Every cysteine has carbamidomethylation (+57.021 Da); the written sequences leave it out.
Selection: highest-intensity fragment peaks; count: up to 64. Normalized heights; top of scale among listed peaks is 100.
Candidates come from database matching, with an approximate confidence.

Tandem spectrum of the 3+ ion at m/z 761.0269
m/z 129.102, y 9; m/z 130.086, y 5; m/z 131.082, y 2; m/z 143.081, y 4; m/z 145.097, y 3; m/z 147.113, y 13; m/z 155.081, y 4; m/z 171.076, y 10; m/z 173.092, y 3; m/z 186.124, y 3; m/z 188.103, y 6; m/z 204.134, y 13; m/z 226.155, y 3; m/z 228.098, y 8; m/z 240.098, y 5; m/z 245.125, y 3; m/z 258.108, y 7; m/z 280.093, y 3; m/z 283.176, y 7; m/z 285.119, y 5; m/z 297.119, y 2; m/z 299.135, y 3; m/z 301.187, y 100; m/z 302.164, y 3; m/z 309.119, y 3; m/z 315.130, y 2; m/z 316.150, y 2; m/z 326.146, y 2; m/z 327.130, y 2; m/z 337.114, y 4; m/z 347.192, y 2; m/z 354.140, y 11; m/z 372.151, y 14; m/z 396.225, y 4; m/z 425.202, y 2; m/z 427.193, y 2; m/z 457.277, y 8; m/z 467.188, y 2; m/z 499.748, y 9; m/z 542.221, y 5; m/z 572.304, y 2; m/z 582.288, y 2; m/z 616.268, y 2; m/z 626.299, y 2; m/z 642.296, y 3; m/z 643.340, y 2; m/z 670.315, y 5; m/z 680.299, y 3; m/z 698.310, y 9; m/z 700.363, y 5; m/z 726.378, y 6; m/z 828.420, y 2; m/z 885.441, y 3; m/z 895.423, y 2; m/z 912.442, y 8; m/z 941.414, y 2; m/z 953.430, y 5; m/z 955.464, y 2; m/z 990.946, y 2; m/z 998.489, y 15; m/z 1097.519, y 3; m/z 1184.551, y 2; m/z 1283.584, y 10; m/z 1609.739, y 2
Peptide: GGP[Oxidation]GSP[Oxidation]GP[Oxidation]KGEKGEP[Oxidation]GGAGADGVPGK, 70%
Measured neutral mass: 2280.059 Da
Matched peaks: 129.10 y1-18, 130.09 y1-17, 143.08 int GP[Oxidation]-28, 147.11 y1, 155.08 int PG, 171.08 int GP[Oxidation], 186.12 y2-18, 204.13 y2, 228.10 b3, 240.10 int P[Oxidation]GS-18, 258.11 int P[Oxidation]GS, 283.18 y3-18, 285.12 b4, 299.14 int P[Oxidation]GGA, 301.19 y3, 315.13 int GP[Oxidation]GS, 354.14 b5-18, 372.15 b5, 427.19 int P[Oxidation]GGAGA, 457.28 y5, 467.19 b6-18, 499.75 y12^2+, 542.22 b7, 572.30 y6, 642.30 b14^2+, 643.34 y7, 700.36 y8, 828.42 y10, 885.44 y11, 941.41 b22^2+, 955.46 y21^2+, 990.95 b23^2+, 998.49 y12, 1097.52 b12, 1184.55 y14, 1283.58 b14

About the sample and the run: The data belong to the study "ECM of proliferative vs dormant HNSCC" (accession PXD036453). The study covers Homo sapiens and Mus musculus. The study characterizes the extracellular matrix composition of proliferative versus dormant head and neck squamous cell carcinoma (HEp3) xenografts to identify ECM niche components that instruct tumor cell dormancy. Tumors were decellularized to enrich insoluble ECM proteins, which were analysed by label-free proteomics. The sample: strain: HEp3; material: tumor xenograft; health: head and neck squamous cell carcinoma; tumor state: proliferative; extract: decellularized ECM-enriched insoluble fraction. Proteolysis was carried out with trypsin. Which instrument? LTQ Orbitrap Velos.